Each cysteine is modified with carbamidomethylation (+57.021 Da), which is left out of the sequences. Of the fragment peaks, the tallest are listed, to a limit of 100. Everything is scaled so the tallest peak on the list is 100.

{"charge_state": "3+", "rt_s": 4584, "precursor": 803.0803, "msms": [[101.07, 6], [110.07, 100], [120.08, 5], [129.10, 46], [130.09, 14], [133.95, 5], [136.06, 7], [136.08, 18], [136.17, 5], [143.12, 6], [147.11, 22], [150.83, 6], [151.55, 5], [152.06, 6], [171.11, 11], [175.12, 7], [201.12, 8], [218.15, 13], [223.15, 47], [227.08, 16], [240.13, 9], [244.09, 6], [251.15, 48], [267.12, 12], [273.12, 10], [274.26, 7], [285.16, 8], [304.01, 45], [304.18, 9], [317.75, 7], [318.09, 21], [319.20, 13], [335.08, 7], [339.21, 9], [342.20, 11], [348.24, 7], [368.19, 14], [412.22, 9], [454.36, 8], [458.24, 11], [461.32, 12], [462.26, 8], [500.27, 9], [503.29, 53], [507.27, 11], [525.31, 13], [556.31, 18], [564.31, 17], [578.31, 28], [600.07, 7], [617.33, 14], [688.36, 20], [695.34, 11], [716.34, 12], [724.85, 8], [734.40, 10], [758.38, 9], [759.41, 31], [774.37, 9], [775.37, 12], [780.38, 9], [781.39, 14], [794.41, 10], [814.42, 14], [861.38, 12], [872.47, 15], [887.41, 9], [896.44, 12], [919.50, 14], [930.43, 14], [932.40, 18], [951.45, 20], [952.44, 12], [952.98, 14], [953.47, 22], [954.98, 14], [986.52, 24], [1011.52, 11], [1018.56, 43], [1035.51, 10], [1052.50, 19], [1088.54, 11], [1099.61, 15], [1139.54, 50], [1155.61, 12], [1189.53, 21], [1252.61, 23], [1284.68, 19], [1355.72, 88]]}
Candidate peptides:
1) IGNTLKEYVHLSTGNYNPSTAK [99%]
Modified residues: none
Theoretical neutral mass: 2406.2179 Da
Mass error: +0.5 ppm
Cleavages seen: 16 of 21
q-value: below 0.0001
Protein match: Polyphosphate kinase (ppk, A0AAI8MNP2)
Residues: 438-459
Measured neutral mass: 2406.219 Da
Order not fixed by the main ion series: I1-G2, K6-Y8, G14-N15, P18-S19
Matched peaks:
ion	m/z
y1+	147.11
y2+	218.15
y3+	319.20
y5+	503.29
y6+	617.33
y7+	780.38
y9+	951.45
y10+	1052.50
y11+	1139.54
y12+	1252.61
y13++	695.34
y17++	954.98
y18++	1011.52
b2+	171.11
b3+	285.16
b8+	919.50
b9+	1018.56
b10+	1155.61
b10++	578.31
b12+	1355.72
b15++	814.42
b17++	952.98
y1-H2O+	129.10
y1-NH3+	130.09
y2-NH3+	201.12
b4-H2O+	368.19
a2+	143.12
int HL-CO	223.15
int HL	251.15
int GNT	273.12
imm. H	110.07
imm. Y	136.08
b17++ M+1	953.47

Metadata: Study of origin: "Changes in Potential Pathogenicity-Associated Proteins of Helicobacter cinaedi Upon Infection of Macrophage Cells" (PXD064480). Species: Helicobacter cinaedi CCUG 18818 = ATCC BAA-847. Experimental condition: strain: ATCC BAA-847. Peptides were generated by digestion with trypsin. Which instrument? Q Exactive HF.